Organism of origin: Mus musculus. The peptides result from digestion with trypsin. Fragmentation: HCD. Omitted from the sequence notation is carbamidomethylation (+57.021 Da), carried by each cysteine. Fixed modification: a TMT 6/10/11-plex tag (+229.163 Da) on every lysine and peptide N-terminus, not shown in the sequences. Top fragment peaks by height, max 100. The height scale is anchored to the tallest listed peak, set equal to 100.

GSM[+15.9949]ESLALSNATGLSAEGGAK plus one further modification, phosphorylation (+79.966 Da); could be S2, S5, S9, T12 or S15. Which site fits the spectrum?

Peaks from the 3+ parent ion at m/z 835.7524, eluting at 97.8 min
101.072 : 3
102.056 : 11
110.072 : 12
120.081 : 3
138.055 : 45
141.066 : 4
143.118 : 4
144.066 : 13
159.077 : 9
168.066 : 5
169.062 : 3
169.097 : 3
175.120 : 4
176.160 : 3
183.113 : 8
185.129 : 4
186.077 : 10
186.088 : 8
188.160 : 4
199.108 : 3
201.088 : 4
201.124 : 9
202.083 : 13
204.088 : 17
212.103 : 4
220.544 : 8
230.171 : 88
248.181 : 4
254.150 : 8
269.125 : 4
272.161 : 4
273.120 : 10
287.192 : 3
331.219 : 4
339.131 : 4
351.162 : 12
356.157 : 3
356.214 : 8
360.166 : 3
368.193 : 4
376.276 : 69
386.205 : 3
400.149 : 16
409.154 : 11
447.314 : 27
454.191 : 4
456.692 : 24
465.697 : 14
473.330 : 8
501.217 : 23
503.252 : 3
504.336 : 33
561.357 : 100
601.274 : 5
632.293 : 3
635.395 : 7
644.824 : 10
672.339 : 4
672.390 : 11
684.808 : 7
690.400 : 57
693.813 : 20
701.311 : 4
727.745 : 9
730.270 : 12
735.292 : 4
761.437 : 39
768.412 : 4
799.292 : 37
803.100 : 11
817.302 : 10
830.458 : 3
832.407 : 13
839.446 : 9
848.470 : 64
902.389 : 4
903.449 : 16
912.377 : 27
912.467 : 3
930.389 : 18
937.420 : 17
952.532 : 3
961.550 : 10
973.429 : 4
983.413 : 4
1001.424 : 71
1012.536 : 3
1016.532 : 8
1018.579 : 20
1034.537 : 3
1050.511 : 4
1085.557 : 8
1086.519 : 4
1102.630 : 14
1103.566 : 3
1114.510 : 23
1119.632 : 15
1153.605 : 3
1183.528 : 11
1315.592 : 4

The assignment to S2 agrees with b2 at 454.191 and b4 at 730.270, while the assignment to S5 does not. Evidence: b6 at 930.389, b7 at 1001.424 and b8 at 1114.510. Fits S2. Does not fit S9. When tested against b6 at 930.389, b7 at 1001.424 and b8 at 1114.510, the placement at S2 holds and the placement at T12 does not. Position of the modification: S2. Written out: GS[+79.9663]M[+15.9949]ESLALSNATGLSAEGGAK.

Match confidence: 0.99
Labelled peaks: immonium E at 102.06, TG-H2O internal at 141.07, TG internal at 159.08, SL-H2O internal at 183.11, LA internal at 185.13, NA internal at 186.09, AE internal at 201.09, SL internal at 201.12, SN internal at 202.08, whole tag at 230.17, SLA-H2O internal at 254.15, SLA internal at 272.16, SNA internal at 273.12, b1 at 287.19, b2-H3PO4 at 356.21, y1 at 376.28, ALSN internal at 386.21, y2 at 447.31, b2 at 454.19, b3-H3PO4 at 503.25, y3 at 504.34, y4 at 561.36, b4-H3PO4 at 632.29, y5-H2O at 672.39, y5 at 690.40, b4 at 730.27, y6 at 761.44, b5-H2O at 799.29, b5 at 817.30, y7-H2O at 830.46, b6-H3PO4 at 832.41, y7 at 848.47, a6 at 902.39, b7-H3PO4 at 903.45, b6-H2O at 912.38, b6 at 930.39, b7-CH4SO at 937.42, y8 at 961.55, a7 at 973.43, b7-H2O at 983.41, b7 at 1001.42, b8-H3PO4 at 1016.53, y9 at 1018.58, b8-CH4SO at 1050.51, a8 at 1086.52, b9-H3PO4 at 1103.57, b8 at 1114.51, y10 at 1119.63, b9-H2O at 1183.53, b10 at 1315.59